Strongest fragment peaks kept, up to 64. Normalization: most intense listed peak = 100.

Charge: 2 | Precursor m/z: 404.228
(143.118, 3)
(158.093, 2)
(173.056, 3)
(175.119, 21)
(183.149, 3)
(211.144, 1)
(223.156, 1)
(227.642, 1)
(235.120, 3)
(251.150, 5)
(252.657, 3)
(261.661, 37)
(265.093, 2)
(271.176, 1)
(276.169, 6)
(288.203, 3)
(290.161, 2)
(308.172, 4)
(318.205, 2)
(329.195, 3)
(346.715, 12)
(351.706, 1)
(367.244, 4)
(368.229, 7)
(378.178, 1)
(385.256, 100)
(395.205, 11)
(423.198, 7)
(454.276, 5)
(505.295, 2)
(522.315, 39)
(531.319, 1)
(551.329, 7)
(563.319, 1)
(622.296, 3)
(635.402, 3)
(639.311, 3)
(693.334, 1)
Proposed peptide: DGLHPLR, confident, 99%
PTMs: none | Chemical formula: C35H58N12O10 | Calculated mass: 806.4399 Da | Share of listed intensity explained: 85% | Bonds covered: 6 of 6 | Stretches of unproven order: none
Fragment matches:
y1-NH3 158.09
b2 173.06
y1 175.12
int. PL-CO 183.15
int. PL 211.14
int. LH-CO 223.16
int. HP 235.12
int. LH 251.15
y4++ 261.66
y2-NH3 271.18
y2 288.20
int. GLH 308.17
y5++ 318.21
y6++ 346.72
y3-H2O 367.24
y3-NH3 368.23
y3 385.26
a4 395.21
b4 423.20
y4 522.32
y5 635.40

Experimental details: Sample from Arabidopsis thaliana. Digestion protease: trypsin.